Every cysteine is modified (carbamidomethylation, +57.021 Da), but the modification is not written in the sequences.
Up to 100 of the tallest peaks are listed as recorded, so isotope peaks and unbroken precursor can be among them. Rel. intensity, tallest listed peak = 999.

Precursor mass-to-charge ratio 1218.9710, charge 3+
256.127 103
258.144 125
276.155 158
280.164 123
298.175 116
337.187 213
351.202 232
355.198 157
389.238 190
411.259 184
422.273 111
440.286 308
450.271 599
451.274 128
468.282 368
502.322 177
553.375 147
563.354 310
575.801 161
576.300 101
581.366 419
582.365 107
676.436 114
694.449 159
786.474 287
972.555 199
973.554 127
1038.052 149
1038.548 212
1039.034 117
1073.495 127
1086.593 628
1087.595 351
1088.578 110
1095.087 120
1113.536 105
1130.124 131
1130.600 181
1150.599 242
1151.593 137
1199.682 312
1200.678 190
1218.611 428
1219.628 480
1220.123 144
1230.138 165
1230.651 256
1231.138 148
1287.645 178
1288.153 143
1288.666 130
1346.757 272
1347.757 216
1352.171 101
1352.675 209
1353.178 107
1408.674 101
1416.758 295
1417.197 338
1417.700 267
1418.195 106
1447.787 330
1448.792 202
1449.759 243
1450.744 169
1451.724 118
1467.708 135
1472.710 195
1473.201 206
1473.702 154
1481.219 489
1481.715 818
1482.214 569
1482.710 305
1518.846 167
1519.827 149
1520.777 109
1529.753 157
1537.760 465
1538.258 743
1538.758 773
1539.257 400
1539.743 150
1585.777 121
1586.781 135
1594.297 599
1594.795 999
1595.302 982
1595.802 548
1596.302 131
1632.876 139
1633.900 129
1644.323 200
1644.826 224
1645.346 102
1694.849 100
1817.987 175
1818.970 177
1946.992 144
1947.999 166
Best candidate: IGPTVLIEEEDAEALKEGQNATFINWGNLLIEK 99%
Mods: none
Elemental formula: C164H260N40O54
Error: +2.3 ppm
Matched intensity: 74%
Cleavages seen: 23 of 32
Protein's organism: Nasonia vitripennis
Stretches of unproven order: I1-V5, A12-E13, G18-Q19, G27-N28, E32-K33
Explained peaks: 276.155: y2; 389.238: y3; 502.322: y4; 786.474: y7; 972.555: y8; 1086.593: y9; 1199.682: y10; 1346.757: y11; 1447.787: y12; 1518.846: y13; 1632.876: y14; 1817.987: y16; 1946.992: y17; 1038.052: y18^2+; 1130.124: y20^2+; 1230.138: y22^2+; 1287.645: y23^2+; 1352.171: y24^2+; 1481.219: y26^2+; 1537.760: y27^2+; 1594.297: y28^2+; 468.282: b5; 581.366: b6; 694.449: b7; 1467.708: b14; 1520.777: b28^2+; 258.144: y2-H2O; 1472.710: y26-NH3^2+; 1585.777: y28-NH3^2+; 351.202: b4-H2O; 450.271: b5-H2O; 563.354: b6-H2O; 676.436: b7-H2O; 440.286: a5; 256.127: int. GPT; 280.164: int. PTV-H2O; 298.175: int. PTV; 355.198: int. GPTV; 411.259: int. PTVL; 451.274: b5-H2O iso1; 582.365: b6 iso1; 973.554: y8 iso1; 1038.548: y18^2+ iso1; 1087.595: y9 iso1; 1200.678: y10 iso1; 1230.651: y22^2+ iso1; 1288.153: y23^2+ iso1; 1288.666: y23^2+ iso2; 1347.757: y11 iso1; 1352.675: y24^2+ iso1; 1353.178: y24^2+ iso2; 1448.792: y12 iso1; 1473.201: y26-NH3^2+ iso1; 1473.702: y26-NH3^2+ iso2; 1481.715: y26^2+ iso1; 1482.214: y26^2+ iso2; 1482.710: y26^2+ iso3; 1538.258: y27^2+ iso1; 1538.758: y27^2+ iso2; 1539.257: y27^2+ iso3; 1594.795: y28^2+ iso1; 1595.302: y28^2+ iso2; 1595.802: y28^2+ iso3; 1947.999: y17 iso1

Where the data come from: The sample derives from Nasonia vitripennis. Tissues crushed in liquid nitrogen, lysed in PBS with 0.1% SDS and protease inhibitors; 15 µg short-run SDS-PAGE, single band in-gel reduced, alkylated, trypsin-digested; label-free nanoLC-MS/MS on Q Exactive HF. The proteins underwent trypsin digestion. MS instrument: Q Exactive HF.